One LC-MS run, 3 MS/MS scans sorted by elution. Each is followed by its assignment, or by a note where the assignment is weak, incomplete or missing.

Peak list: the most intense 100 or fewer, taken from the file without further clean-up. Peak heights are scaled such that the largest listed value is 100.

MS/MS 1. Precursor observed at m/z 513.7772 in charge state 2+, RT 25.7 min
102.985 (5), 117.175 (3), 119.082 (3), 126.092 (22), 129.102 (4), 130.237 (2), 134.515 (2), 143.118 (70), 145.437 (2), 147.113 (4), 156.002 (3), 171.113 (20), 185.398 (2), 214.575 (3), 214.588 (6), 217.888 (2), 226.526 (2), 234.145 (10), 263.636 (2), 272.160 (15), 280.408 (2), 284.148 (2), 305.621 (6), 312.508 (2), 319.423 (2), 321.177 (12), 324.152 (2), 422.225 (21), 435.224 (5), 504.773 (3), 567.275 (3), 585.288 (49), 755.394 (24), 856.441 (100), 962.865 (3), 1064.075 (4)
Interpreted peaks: 147.113 y_1 +K; 234.145 y_2 +S; 321.177 y_3 +S; 422.225 y_4 +T; 585.288 y_5 +Y; 755.394 y_6 +K(ac); 856.441 y_7 +T; 171.113 b_2 +AV; 272.160 b_3 +T; 129.102 y_1-H2O; 567.275 y_5-H2O; 143.118 a_2; 504.773 parent-H2O^2; 435.224 int TK(ac)Y; 126.092 immonium K(ac)-NH3
Peptide call: AVTK(ac)YTSSK 99%
Monoisotopic mass: 1025.5393 Da
Cleavages seen: 7 of 8

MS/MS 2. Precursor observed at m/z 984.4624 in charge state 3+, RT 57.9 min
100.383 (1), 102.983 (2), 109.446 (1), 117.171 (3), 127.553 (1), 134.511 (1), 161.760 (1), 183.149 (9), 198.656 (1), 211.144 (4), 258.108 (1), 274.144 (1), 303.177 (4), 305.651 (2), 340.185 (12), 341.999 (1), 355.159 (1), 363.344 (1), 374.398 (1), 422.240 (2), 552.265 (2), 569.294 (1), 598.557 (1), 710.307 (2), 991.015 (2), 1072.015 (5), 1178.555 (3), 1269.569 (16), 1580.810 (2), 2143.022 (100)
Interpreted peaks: 303.177 y_3 +GAR; 710.307 y_6 +YED; 1269.569 y_11; 2143.022 y_18; 1072.015 y_18^2; 258.108 b_3 +EGA; 355.159 b_4 +P; 183.149 int PI-CO; 211.144 int PI; 340.185 int PIE; 552.265 int PIEPD
Peptide call: EGAPIEPDPPVSHWK(ac)PEAVYYEDGAR 60%

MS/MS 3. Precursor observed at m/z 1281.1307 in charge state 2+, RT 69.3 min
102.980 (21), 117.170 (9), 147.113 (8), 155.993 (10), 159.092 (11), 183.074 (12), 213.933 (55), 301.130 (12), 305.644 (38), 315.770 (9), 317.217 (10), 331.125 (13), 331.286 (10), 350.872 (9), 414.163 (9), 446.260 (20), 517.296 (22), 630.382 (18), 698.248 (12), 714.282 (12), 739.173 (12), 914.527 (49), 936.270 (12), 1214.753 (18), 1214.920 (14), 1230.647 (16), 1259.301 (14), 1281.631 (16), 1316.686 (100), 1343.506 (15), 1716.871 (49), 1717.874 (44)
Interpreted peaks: 147.113 y_1 +K; 317.217 y_3 +GL; 446.260 y_4 +E; 517.296 y_5 +A; 630.382 y_6 +L; 914.527 y_8 +NK(ac); 1316.686 y_11 +SWE; 1716.871 y_15; 301.130 b_2 +WN; 714.282 b_6-H2O; 331.125 int NTD; 159.092 immonium W; 1717.874 y_15 isotope
Peptide call: WNTDNTLGTEISWENK(ac)LAEGLK 90%
Monoisotopic mass: 2560.2445 Da
Cleavages seen: 9 of 21
Source protein: Non-selective voltage-gated ion channel VDAC3 (Vdac3, Q60931)
Protein's organism: Mus musculus

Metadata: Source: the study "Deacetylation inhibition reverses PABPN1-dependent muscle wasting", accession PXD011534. The sample derives from Mus musculus. Sample conditions: genotype: PABPN1 knockdown (shRNA); extract: acetyl-lysine peptide enrichment. Digestion enzyme: trypsin. The mass spectrometer used for acquisition was Q Exactive.